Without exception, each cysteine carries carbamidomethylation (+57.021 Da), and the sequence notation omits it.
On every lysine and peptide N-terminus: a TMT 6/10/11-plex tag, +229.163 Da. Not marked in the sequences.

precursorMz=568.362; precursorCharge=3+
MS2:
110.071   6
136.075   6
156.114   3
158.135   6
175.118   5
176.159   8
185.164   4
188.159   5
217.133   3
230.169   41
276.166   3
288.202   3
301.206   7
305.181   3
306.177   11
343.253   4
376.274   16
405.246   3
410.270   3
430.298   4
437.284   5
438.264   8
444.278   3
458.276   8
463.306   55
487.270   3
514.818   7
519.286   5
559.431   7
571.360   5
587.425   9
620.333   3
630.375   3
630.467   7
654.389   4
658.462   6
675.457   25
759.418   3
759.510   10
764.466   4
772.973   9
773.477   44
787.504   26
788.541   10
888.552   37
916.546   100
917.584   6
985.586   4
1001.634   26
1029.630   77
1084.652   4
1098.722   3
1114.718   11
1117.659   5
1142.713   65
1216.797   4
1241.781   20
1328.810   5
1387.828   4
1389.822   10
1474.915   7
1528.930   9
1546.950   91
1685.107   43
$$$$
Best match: AGEIEKQLK
Posterior probability: 55%
Runners-up: none
Labelled peaks: whole tag 230.169, b1 301.206, y1 376.274, b3 487.270, y6 1216.797, y7-NH3 1328.810

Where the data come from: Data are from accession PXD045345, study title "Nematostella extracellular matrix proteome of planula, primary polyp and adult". The material is from Nematostella vectensis. Enzyme used for proteolysis: trypsin. Data acquired on Q Exactive.